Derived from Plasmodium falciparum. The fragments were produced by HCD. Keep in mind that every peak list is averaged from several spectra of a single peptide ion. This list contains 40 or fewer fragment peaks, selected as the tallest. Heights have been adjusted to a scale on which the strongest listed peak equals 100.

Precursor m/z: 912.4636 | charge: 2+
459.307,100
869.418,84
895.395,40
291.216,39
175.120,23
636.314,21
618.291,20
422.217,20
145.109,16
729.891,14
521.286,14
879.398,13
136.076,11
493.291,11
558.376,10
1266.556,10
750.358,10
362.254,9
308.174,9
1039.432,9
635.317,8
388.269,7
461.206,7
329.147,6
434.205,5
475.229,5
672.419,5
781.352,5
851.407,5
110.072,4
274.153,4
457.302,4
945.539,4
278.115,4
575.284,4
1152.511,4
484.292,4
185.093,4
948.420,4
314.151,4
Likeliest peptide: [iTRAQ4plex]-YNVDNEC[Carbamidomethyl]LNVPAK[iTRAQ4plex]
Match confidence: 99%
Modified residues: an iTRAQ 4-plex tag on the N-terminus, carbamidomethylation on C7 and an iTRAQ 4-plex tag on K13
Fragment assignments:
459.307,100 y3
869.418,84 n/a
895.395,40 n/a
291.216,39 y1
175.120,23 n/a
636.314,21 b4
618.291,20 n/a
422.217,20 b2
145.109,16 intact tag
729.891,14 n/a
521.286,14 b3
879.398,13 b6
136.076,11 immonium Y
493.291,11 a3
558.376,10 y4
1266.556,10 b9
750.358,10 b5
362.254,9 y2
308.174,9 b1
1039.432,9 b7
635.317,8 n/a
388.269,7 n/a
461.206,7 n/a
329.147,6 NVD internal
434.205,5 n/a
475.229,5 n/a
672.419,5 y5
781.352,5 n/a
851.407,5 a6
110.072,4 n/a
274.153,4 n/a
457.302,4 n/a
945.539,4 y7
278.115,4 n/a
575.284,4 n/a
1152.511,4 b8
484.292,4 n/a
185.093,4 n/a
948.420,4 n/a
314.151,4 n/a